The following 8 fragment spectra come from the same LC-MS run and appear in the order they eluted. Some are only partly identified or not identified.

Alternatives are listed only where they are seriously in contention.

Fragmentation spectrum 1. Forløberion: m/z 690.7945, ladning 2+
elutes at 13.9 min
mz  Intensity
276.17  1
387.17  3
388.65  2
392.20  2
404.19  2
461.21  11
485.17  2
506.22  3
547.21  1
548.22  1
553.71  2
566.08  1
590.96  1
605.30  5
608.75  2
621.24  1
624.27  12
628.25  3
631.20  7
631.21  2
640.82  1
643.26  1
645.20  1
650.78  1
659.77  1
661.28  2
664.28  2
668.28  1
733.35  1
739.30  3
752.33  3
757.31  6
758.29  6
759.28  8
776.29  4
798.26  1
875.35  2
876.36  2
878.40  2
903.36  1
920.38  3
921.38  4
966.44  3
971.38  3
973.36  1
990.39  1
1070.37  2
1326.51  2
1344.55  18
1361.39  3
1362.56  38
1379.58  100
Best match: unknown

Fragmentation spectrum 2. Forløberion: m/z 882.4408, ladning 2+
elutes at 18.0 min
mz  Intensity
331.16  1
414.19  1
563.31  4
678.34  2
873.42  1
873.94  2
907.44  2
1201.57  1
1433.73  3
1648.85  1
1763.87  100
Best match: DKSPNTTITQN(deam)SLTSR
Posterior probability: 90%
PTMs: deamidation on N11
Molecular formula: C71H122N22O30
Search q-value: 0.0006
Annotated peaks: y5 563.31, y6 678.34, y8 907.44, y13 1433.73, y15 1648.85, b3 331.16, b11 1201.57, precursor-NH3++ 873.94, precursor 1763.87

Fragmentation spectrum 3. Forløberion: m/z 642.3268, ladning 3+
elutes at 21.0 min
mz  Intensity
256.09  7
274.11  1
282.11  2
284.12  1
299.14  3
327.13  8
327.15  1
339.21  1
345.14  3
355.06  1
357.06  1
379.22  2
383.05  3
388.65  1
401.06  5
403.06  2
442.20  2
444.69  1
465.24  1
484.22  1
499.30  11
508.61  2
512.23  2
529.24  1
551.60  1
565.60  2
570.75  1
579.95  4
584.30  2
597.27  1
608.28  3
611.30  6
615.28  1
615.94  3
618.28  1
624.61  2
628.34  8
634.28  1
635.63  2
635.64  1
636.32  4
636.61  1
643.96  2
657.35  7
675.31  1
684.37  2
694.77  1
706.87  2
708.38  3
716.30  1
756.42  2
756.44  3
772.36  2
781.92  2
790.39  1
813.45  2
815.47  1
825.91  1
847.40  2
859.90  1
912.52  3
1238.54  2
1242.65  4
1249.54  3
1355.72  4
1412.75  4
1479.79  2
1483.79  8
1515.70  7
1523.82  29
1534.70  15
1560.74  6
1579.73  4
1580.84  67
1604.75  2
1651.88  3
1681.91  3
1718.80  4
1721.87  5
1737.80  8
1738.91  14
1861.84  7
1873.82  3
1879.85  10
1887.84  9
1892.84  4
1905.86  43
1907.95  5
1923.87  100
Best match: GESAPAVATGDGVK(cam)EPLNR
Posterior probability: 70%
Next best: GESAPAVATGD(cam)GVKEPLNR (5%)
The doubt is over which residue is modified.
Annotated peaks (top candidate): y4 499.30, y5 628.34, y6 813.45, y7 912.52, y11 1242.65, y12++ 657.35, y13 1412.75, y13++ 706.87, y14 1483.79, y15 1580.84, y16 1651.88, y17 1738.91, b3 274.11, b4 345.14, b5 442.20, y15-H2O++ 781.92, y17-NH3 1721.87, b3-H2O 256.09, b4-H2O 327.13, precursor-H2O+++ 636.32

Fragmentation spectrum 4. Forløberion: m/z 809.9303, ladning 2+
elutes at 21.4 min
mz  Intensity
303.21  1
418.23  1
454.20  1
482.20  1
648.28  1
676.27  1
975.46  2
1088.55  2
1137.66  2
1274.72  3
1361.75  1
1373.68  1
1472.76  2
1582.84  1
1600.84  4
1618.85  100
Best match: GAESHH(cam)TVVLIDGVK
Posterior probability: 40%
Annotated peaks: y3 303.21, y4 418.23, y10 1137.66, y11 1274.72, y12 1361.75, b5 482.20, b6 676.27, b9 975.46, b10 1088.55, b13 1373.68, b14 1472.76, a5 454.20, precursor 1618.85

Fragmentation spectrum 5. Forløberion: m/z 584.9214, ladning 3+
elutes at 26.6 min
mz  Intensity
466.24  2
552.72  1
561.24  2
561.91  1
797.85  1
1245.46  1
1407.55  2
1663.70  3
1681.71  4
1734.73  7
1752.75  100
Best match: ASAESLYQGGENYVAR and a calcium ion in place of two protons (+37.947 Da), position not fixed by the fragments
Posterior probability: 40%
Annotated peaks: y14++ 797.85, y15 1681.71, y15+++ 561.24, b12 1245.46, y15-H2O 1663.70, precursor 1752.75

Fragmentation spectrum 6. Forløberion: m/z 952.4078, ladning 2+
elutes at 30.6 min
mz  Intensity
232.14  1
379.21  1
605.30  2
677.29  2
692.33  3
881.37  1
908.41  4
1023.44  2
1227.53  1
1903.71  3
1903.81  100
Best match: GKNDFDGFN(deam)TDSPEFGR
Posterior probability: 90%
PTMs: deamidation on N9
Molecular formula: C82H114N22O31
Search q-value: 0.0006
Annotated peaks: y2 232.14, y3 379.21, y5 605.30, y6 692.33, y8 908.41, y9 1023.44, y11 1227.53, b6 677.29, b8 881.37, precursor 1903.81

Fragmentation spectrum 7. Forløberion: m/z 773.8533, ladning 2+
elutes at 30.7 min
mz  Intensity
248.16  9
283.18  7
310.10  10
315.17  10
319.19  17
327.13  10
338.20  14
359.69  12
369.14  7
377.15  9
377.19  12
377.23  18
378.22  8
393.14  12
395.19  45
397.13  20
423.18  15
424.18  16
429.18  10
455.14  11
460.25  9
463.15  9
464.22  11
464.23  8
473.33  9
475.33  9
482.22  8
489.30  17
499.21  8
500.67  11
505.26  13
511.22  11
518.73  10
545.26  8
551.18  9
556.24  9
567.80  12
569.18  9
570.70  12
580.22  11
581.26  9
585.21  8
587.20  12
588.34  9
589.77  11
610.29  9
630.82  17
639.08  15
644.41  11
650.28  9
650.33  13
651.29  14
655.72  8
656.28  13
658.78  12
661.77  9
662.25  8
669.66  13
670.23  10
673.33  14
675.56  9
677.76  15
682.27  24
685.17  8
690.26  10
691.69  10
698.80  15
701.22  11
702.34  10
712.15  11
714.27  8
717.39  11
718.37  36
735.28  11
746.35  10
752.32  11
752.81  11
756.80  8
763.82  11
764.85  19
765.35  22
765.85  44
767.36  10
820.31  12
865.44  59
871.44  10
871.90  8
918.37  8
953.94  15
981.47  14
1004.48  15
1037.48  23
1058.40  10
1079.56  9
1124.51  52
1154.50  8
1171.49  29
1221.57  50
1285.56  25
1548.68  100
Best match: LN(-nh3)DPSGDFDNLGATK
Posterior probability: 70%
Annotated peaks: y2 248.16, y3 319.19, y5 489.30, y7 718.37, y7++ 359.69, y8 865.44, y10 1037.48, y11 1124.51, y12 1221.57, b4 423.18, b7 682.27, b10 1058.40, b11 1171.49, y9-NH3++ 482.22, precursor-H2O++ 764.85, precursor-NH3++ 765.35, internal N(-nh3)DPS 397.13

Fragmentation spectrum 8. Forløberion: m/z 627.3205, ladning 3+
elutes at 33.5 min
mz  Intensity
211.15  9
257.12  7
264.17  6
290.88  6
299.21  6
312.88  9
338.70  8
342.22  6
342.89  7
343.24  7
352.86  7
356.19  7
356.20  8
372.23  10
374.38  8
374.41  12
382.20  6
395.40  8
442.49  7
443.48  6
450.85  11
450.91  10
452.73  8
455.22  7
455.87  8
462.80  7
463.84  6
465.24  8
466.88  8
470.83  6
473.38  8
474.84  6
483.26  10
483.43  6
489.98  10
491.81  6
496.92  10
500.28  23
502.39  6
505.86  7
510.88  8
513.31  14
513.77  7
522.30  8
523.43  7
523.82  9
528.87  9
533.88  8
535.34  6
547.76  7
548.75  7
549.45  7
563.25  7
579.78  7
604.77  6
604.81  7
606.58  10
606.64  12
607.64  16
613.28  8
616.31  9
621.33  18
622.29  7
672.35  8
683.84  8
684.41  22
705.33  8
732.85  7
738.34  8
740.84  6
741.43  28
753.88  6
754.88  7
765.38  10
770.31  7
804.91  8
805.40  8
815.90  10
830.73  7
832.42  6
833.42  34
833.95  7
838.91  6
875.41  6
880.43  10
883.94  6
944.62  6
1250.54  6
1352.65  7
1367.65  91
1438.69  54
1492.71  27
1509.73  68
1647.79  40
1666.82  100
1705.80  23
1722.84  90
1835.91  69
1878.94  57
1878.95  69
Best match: LTGVAAPINDYGAIQQPK with an aluminium ion in place of three protons (+23.958 Da); the site is not settled
Posterior probability: 90%
Annotated peaks: y3 372.23, y4 500.28, y6 684.41, y7 741.43, y12 1367.65, y13 1438.69, y14 1509.73, y15++ 804.91, y16++ 833.42, y17++ 883.94, b6 513.31, y4-NH3 483.26, y14-NH3 1492.71, y16-H2O 1647.79, y17-NH3++ 875.41, b13-NH3 1250.54, precursor-H2O+++ 621.33

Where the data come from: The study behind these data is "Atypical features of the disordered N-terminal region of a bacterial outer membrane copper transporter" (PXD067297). The sample was taken from Caulobacter vibrioides NA1000. Conditions of this sample: strain: NA1000; medium: PYE. The digest was prepared with trypsin. Instrument of acquisition: timsTOF Pro.